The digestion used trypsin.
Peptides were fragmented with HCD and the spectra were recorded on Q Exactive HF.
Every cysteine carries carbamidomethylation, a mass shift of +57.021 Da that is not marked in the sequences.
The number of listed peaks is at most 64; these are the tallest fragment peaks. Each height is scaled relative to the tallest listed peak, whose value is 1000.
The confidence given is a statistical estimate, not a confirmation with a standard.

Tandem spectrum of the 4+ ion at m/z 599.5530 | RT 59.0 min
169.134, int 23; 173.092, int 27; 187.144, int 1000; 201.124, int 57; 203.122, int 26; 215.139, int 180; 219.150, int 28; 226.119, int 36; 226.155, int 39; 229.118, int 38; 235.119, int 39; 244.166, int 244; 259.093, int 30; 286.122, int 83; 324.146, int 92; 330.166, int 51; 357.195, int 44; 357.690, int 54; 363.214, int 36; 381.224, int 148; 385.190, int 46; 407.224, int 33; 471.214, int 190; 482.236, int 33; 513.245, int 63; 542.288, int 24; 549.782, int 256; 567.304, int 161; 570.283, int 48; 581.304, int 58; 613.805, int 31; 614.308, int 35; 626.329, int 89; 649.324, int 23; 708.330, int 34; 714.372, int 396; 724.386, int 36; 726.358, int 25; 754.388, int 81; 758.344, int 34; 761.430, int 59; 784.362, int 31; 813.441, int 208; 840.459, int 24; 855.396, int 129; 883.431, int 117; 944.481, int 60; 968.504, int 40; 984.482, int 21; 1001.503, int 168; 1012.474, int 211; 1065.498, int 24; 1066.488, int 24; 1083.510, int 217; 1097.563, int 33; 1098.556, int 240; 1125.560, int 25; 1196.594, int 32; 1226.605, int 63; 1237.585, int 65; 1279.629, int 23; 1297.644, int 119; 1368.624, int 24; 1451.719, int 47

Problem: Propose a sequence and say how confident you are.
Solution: TLDLFHLQEEAPGMVFWHPK
Match confidence: high, 99%
Could also be: none in contention

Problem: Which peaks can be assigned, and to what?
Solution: 244.166 is y2; 381.224 is y3; 567.304 is y4; 714.372 is y5; 357.690 is y5²⁺; 813.441 is y6; 407.224 is y6²⁺; 944.481 is y7; 1001.503 is y8; 1098.556 is y9; 549.782 is y9²⁺; 215.139 is b2; 330.166 is b3; 840.459 is b7; 1097.563 is b9; 1226.605 is b10; 613.805 is b10²⁺; 1297.644 is b11; 649.324 is b11²⁺; 1451.719 is b13; 726.358 is b13²⁺; 226.155 is y2-H2O; 363.214 is y3-H2O; 984.482 is y8-NH3; 1279.629 is b11-H2O; 187.144 is a2; 201.124 is LD-CO internal; 226.119 is APG internal; 229.118 is LD internal; 235.119 is HP internal; 259.093 is EE internal; 286.122 is PGM internal; 324.146 is WH internal; 385.190 is PGMV internal; 471.214 is FWH internal; 513.245 is DLFH internal; 570.283 is VFWH internal; 614.308 is b10²⁺ iso1

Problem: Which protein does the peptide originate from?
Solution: Threonine--tRNA ligase (thrS, Q0KBZ3), residues 249 to 268.

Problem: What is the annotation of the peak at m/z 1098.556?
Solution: m/z 1098.556 is labelled y9, which refers to the last 9 residues (PGMVFWHPK), charge 1+.

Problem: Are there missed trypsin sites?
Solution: No.

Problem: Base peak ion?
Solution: The ion a2 gives the peak at m/z 187.144; it corresponds to the first 2 residues (TL), charge 1+, minus CO.